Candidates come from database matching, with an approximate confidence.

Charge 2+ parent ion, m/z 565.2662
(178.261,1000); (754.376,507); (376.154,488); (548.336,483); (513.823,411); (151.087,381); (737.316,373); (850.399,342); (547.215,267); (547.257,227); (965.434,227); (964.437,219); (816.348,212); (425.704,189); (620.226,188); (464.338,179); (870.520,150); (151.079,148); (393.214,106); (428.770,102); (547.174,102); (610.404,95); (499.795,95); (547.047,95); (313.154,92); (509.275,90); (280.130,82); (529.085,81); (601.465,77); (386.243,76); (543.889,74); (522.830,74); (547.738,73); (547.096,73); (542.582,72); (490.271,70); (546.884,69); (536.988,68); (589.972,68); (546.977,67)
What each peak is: y2 (280.130); y3 (393.214); y6 (754.376); b3 (376.154); b6 (737.316); b7 (850.399); b8 (964.437); b8 isotope (965.434)
Plausible peptides:
1. M(ox)EVPTYLNF	99%
Formula: C52H76N10O16S; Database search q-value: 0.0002; From protein: Lysosomal-associated transmembrane protein 5 (LAPTM5, Q13571); Residues: 156-164; Precursor neutral mass: 1128.518 Da

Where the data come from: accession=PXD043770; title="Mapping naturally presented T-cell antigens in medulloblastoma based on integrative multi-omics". This one is from Homo sapiens. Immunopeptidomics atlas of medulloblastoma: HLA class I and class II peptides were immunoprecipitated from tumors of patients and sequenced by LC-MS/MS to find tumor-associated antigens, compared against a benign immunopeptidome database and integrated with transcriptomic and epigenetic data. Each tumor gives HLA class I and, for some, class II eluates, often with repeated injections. Conditions of this sample: material: brain tumor tissue; clinical group: medulloblastoma; extract: HLA class I immunoprecipitation (W6/32). Proteolytic digestion was not part of the sample preparation. Instrument: Orbitrap Fusion Lumos (fragmentation by CID).